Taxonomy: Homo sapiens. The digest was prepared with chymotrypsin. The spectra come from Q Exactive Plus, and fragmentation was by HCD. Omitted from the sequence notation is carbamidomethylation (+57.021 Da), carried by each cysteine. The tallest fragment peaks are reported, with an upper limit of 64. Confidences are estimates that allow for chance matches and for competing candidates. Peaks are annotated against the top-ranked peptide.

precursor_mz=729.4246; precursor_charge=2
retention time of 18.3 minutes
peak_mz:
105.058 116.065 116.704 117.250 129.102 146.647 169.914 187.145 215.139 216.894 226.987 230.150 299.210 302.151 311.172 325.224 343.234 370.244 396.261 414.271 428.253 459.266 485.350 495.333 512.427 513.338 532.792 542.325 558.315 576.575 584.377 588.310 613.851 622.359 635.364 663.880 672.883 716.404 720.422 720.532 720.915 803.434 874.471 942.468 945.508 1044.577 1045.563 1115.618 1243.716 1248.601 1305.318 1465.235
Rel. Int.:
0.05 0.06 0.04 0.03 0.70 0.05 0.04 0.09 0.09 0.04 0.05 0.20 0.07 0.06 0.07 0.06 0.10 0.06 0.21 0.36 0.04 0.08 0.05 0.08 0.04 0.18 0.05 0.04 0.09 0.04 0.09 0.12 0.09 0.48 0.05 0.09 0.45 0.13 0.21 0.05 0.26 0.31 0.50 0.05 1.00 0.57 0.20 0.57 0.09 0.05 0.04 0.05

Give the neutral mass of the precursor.
1456.835 Da, from (m/z − 1.00728) × 2.

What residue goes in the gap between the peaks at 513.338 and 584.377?
A difference of 71.039 is observed; it matches alanine (A), residue mass 71.037.

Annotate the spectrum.
459.266 is y4, 588.310 is y5, 716.404 is y6, 803.434 is y7, 874.471 is y8, 945.508 is y9, 1044.577 is y10, 1115.618 is y11, 558.315 is y11++, 1243.716 is y12, 622.359 is y12++, 672.883 is y13++, 215.139 is b2, 343.234 is b3, 414.271 is b4, 513.338 is b5, 584.377 is b6, 635.364 is b12++, 663.880 is b13++, 613.851 is y12-NH3++, 325.224 is b3-H2O, 396.261 is b4-H2O, 495.333 is b5-H2O, 187.145 is a2, 720.422 is parent-H2O++, 720.915 is parent-NH3++, 230.150 is internal-TK, 299.210 is internal-KAV, 370.244 is internal-KAVA

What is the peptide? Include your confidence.
ITKAVAASKERNGL [0.99]